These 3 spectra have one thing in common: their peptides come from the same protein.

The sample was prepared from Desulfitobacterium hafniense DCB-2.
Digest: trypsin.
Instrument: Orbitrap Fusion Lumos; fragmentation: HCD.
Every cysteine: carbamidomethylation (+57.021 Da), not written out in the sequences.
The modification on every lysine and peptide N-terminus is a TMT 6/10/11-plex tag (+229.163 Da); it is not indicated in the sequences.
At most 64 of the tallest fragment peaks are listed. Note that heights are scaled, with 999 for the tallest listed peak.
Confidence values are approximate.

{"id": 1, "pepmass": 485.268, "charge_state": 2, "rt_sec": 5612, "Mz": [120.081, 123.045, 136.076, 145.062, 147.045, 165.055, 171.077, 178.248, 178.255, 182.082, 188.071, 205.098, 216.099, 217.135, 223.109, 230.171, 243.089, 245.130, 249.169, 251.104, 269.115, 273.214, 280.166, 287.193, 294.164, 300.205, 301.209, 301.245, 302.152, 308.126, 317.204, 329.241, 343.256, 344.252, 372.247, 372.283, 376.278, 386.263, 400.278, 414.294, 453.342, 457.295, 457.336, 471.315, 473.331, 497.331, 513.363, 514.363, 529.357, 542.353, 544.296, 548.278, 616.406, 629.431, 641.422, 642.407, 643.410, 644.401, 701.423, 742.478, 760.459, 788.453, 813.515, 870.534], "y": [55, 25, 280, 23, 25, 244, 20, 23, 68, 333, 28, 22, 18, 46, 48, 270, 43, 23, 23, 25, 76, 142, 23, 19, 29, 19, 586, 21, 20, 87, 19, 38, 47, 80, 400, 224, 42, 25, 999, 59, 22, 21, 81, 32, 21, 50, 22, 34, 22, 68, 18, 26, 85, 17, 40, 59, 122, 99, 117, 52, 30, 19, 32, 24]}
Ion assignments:
182.082 → y1
269.115 → y2
301.209 → b1
400.278 → b2
497.331 → b3
644.401 → b4
701.423 → b5
788.453 → b6
251.104 → y2-H2O
308.126 → y3-H2O
273.214 → a1
372.283 → a2
616.406 → a4
760.459 → a6
145.062 → int GS
205.098 → int FG
217.135 → int PF-CO
245.130 → int PF
302.152 → int PFG
120.081 → imm F
136.076 → imm Y
230.171 → cleaved tag
Proposed peptide: AVPFGSY
Chance of being right: 0.98
Runners-up: -

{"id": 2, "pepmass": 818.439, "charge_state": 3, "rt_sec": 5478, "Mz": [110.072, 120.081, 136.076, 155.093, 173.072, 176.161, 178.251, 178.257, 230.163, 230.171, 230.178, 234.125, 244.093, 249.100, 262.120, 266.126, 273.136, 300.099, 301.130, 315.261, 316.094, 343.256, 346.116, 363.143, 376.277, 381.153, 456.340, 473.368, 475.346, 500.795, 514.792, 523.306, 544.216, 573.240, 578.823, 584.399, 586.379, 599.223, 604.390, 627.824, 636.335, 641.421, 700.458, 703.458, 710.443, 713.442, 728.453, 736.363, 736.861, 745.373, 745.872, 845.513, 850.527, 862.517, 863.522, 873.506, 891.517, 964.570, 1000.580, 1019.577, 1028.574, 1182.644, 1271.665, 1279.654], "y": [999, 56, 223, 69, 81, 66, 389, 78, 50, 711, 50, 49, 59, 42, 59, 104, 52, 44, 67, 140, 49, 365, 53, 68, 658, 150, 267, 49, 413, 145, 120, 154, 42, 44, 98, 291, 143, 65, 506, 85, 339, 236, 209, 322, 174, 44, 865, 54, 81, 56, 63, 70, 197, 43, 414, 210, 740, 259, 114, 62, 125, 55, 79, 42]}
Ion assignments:
376.277 → y1
475.346 → y2
604.390 → y3
703.458 → y4
850.527 → y5
964.570 → y6
1182.644 → y7
343.256 → b1
456.340 → b2
584.399 → b3
641.421 → b4
728.453 → b5
891.517 → b6
1028.574 → b7
514.792 → b7++
578.823 → b8++
1271.665 → b9
636.335 → b9++
745.373 → b10++
586.379 → y3-H2O
1279.654 → y8-H2O
710.443 → b5-H2O
873.506 → b6-H2O
627.824 → b9-NH3++
736.363 → b10-H2O++
736.861 → b10-NH3++
315.261 → a1
700.458 → a5
863.522 → a6
1000.580 → a7
234.125 → int NF-CO
244.093 → int QD
262.120 → int NF
266.126 → int HQ
273.136 → int YH-CO
301.130 → int YH
381.153 → int HQD
544.216 → int YHQD
599.223 → int HQDW(diox)
110.072 → imm H
120.081 → imm F
136.076 → imm Y
230.171 → cleaved tag
745.872 → b10++ iso1
Proposed peptide: ILQGSYHQDW(diox)NFVEVK
Chance of being right: 0.90
Runners-up: -

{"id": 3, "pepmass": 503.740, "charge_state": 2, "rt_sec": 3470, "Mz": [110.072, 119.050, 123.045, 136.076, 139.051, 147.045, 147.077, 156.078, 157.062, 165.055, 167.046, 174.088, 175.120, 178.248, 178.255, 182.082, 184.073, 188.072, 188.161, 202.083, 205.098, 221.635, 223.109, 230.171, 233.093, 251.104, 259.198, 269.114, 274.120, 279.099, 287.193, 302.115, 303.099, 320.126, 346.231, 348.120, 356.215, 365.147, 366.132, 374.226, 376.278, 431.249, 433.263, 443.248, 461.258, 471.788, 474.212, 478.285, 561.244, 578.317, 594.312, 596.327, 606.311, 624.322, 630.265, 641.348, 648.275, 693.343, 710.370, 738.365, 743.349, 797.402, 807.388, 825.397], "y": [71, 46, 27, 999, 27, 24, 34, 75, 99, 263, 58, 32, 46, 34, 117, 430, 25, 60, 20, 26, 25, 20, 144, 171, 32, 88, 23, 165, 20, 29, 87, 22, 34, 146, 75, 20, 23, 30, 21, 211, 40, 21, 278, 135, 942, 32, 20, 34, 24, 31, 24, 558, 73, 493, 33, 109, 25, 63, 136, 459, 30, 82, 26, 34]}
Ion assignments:
182.082 → y1
269.114 → y2
287.193 → b1
374.226 → b2
461.258 → b3
624.322 → b4
738.365 → b5
825.397 → b6
251.104 → y2-H2O
365.147 → y3-H2O
366.132 → y3-NH3
356.215 → b2-H2O
443.248 → b3-H2O
606.311 → b4-H2O
807.388 → b6-H2O
259.198 → a1
346.231 → a2
433.263 → a3
596.327 → a4
710.370 → a5
797.402 → a6
174.088 → int NS-CO
184.073 → int NS-H2O
202.083 → int NS
136.076 → imm Y
230.171 → cleaved tag
Proposed peptide: GSSYNSY
Chance of being right: 0.99
Runners-up: -

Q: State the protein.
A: Beta-lactamase domain protein (Dhaf_1187, B8G130).

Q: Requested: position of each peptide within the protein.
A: GSSYNSY (32-38), ILQGSYHQDWNFVEVK (109-124), AVPFGSY (338-344).

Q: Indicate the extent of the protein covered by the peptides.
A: 30 of the 396 residues, or 8%.